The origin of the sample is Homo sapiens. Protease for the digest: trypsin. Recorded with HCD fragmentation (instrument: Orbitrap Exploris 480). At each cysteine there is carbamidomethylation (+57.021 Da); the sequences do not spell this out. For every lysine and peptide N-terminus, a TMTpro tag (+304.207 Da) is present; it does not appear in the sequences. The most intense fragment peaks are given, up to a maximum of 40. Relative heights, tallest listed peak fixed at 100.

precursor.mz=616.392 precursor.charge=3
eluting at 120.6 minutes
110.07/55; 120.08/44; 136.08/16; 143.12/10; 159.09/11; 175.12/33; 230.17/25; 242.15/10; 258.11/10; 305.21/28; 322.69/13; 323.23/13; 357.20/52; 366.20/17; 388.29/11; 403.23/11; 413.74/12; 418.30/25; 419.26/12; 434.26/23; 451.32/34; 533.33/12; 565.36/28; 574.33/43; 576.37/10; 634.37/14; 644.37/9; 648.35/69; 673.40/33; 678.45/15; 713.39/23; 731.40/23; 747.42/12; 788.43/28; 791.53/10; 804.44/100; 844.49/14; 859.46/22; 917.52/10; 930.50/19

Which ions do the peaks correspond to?
305.21 → intact tag
419.26 → b2
451.32 → y1
565.36 → y2
644.37 → b4
678.45 → y3
713.39 → b5-H2O
731.40 → b5
791.53 → y4
844.49 → b6

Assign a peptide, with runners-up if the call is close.
GGPQSLVILLNK
Estimated confidence: 99%
Other possibilities: none
Probably co-isolated: EVDVGLAADVGTLQR/3 at m/z 616.34, with y1 175.12, b2 533.33, y5 574.33, b3 648.35, y6 673.40, y7 788.43, b5 804.44, y8 859.46, b6 917.52, y9 930.50